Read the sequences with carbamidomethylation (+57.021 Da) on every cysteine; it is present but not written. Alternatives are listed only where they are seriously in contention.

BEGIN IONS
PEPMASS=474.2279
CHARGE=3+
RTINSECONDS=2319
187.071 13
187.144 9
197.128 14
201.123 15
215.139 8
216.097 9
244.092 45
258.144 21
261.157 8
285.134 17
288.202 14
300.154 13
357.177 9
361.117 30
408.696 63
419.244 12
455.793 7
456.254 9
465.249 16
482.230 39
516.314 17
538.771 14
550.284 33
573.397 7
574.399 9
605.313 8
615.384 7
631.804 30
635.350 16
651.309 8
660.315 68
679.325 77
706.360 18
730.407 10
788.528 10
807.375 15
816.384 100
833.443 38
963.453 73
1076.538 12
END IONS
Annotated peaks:
y2	288.202
y3	419.244
y4	550.284
y5	679.325
y6	816.384
y6 2+	408.696
y7	963.453
y7 2+	482.230
y8	1076.538
y8 2+	538.771
y10 2+	631.804
y11 2+	660.315
b3	216.097
y11-H2O 2+	651.309
int GE	187.071
int GGE	244.092
int IF	261.157
int FH	285.134
int GEI	300.154
int GGEI	357.177
ID: TGGEIFHEMMLR [99%]
PTMs: none
Calculated monoisotopic mass: 1419.6639 Da
Precursor mass error: -1.4 ppm
Explained intensity: 70%
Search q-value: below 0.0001
Protein match: Acetolactate synthase (CTHT_0031330, G0S4K5)
Location: 96-107
Species: Chaetomium thermophilum
Order not fixed by the main ion series: L11-R12

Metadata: Derived from Thermochaetoides thermophila. Sample details: material: purified mitochondrial complex I. The protease used was trypsin. Spectra were recorded on Orbitrap Fusion Lumos using HCD fragmentation.